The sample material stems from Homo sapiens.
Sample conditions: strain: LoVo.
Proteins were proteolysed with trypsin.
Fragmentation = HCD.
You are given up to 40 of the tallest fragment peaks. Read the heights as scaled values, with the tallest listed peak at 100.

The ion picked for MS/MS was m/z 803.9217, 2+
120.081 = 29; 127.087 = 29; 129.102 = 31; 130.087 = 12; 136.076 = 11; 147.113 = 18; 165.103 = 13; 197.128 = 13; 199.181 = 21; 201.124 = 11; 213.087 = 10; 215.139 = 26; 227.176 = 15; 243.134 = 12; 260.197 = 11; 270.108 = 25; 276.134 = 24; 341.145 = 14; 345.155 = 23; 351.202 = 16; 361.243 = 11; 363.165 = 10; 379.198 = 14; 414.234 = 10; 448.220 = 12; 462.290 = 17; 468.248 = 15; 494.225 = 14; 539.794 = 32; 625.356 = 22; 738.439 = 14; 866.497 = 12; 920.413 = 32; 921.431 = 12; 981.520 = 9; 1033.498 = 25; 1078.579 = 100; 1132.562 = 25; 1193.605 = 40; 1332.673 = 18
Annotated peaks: 147.113 is y1 +K, 260.197 is y2 +L, 361.243 is y3 +T, 462.290 is y4 +T, 625.356 is y5 +Y, 738.439 is y6 +L, 866.497 is y7 +Q, 981.520 is y8 +D, 1078.579 is y9 +P, 539.794 is y9(2+), 1193.605 is y10 +D, 414.234 is b3 +[+43.0058]-ELK, 129.102 is y1-H2O, 130.087 is y1-NH3, 341.145 is int. PDQ, 136.076 is immonium Y
Candidates: {"[+43.0058]-ELKDPDQLYTTLK": "90%", "ELK[+43.0058]DPDQLYTTLK": "5%"}
Same sequence; the site is what is uncertain.
Modified residues: carbamylation on the N-terminus
Share of listed intensity explained: 45%
From protein: Histone acetyltransferase KAT2A (KAT2A, Q92830)
Protein positions: 726-738
Organism: Homo sapiens
Precursor neutral mass: 1605.829 Da